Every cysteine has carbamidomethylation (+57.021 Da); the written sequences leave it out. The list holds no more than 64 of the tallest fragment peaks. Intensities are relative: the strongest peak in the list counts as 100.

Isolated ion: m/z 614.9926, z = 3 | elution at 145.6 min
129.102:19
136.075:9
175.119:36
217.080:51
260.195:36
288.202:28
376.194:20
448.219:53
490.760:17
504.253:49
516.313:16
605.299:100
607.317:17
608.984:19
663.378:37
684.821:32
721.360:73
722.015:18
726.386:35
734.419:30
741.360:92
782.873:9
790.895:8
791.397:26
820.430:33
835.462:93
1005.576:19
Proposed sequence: TDLDKGAHGITAFIVER (0.99)
PTMs: none | Chemical formula: C81H131N23O26 | Calculated mass: 1841.9636 Da | Precursor error: -4.1 ppm | Share of listed intensity explained: 36% | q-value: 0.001 | From protein: Isovaleryl-CoA dehydrogenase, mitochondrial (ivd, Q88FM5) | Observed mass: 1841.956 Da
Peak labels: y1 175.119; y4 516.313; y5 663.378; y6 734.419; y7 835.462; y9 1005.576; b2 217.080; b9^2 448.219; parent-H2O^3 608.984

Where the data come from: This sample is of Pseudomonas putida KT2440 origin. Conditions of this sample: strain: PaW85 (KT2440 isogenic); material: whole cells; genotype: truA deletion; medium: M9 glucose + casamino acids; time: mid-log phase. Digestion: trypsin. Tandem mass spectra were obtained on LTQ Orbitrap XL.